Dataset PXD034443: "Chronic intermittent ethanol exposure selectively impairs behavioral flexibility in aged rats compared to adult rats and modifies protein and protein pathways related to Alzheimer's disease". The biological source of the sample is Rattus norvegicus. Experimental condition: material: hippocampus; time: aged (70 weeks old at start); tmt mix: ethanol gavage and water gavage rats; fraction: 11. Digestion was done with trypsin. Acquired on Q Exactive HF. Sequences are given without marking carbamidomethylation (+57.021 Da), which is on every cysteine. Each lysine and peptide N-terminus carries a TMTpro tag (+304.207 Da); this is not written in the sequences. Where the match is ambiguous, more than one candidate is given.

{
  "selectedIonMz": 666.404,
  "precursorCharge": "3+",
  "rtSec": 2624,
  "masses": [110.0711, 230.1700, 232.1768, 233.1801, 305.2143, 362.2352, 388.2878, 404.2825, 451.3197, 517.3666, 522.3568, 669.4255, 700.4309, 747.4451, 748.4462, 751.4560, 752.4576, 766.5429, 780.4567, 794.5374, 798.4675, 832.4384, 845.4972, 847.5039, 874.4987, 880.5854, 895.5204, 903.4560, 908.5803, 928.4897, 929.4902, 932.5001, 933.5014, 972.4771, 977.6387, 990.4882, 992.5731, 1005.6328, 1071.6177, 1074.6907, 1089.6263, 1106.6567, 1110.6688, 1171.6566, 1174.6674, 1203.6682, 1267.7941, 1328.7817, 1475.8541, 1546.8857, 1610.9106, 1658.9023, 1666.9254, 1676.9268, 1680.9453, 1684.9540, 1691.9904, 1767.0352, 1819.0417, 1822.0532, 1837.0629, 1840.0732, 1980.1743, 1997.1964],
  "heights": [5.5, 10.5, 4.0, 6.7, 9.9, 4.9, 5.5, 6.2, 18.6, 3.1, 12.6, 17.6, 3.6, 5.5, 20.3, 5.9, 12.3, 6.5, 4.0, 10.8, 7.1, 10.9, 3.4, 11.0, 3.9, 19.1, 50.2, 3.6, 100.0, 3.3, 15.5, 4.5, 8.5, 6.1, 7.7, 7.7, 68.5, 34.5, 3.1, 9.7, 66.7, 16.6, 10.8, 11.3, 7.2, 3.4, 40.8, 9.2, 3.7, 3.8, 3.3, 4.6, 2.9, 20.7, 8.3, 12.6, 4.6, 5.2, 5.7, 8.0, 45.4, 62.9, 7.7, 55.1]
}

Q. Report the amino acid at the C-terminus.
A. That is lysine (K).

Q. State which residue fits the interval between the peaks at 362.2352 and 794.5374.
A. Gap of 432.3022 observed, consistent with residue mass 432.3021 for lysine (K) with a TMTpro tag.

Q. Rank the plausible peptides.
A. GKNPPPEFAK, secure

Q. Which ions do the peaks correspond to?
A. {"b3": 908.5803, "y6": 992.5731, "y7": 1089.6263, "precursor": 1997.1964, "y5": 895.5204, "b4": 1005.6328, "a3": 880.5854, "y1": 451.3197, "y3": 669.4255, "y2": 522.3568, "b2": 794.5374, "intact tag": 305.2143, "b7": 1328.7817, "a4": 977.6387, "y4": 798.4675, "a2": 766.5429, "b1": 362.2352, "y4-H2O": 780.4567, "b9": 1546.8857, "b8": 1475.8541, "y8": 1203.6682, "y7-H2O": 1071.6177}

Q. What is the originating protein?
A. Importin subunit alpha (Kpna6, Q3KR98), residues 245 to 254.

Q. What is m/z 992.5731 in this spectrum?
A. The m/z 992.5731 peak is y6, meaning the last 6 residues (PPEFAK), charge 1+.

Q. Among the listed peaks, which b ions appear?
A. b1, b2, b3, b4, b7, b8 and b9.